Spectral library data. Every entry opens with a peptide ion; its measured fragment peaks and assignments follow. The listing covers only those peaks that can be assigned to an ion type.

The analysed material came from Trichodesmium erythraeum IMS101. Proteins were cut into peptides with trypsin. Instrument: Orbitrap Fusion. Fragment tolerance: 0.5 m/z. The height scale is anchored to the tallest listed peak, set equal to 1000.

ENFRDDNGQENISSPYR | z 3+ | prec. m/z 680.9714
175.06: 203 <y1>
435.25: 323 <y3>
465.62: 249 <b8-H2O^2+>
522.22: 574 <y4>
609.29: 1000 <y5>
644.33: 234 <b5-H2O>
722.35: 349 <y6>
748.27: 215 <y13^2+>
760.34: 211 <b13^2+ or b6-NH3>
836.39: 395 <y7>
837.44: 273 <y7 M+1>
873.26: 151 <b7-H2O>
948.33: 210 <b8>
965.39: 200 <y8>
1059.42: 155 <b9-NH3>
1076.39: 274 <b9>
ID confidence: high, 99%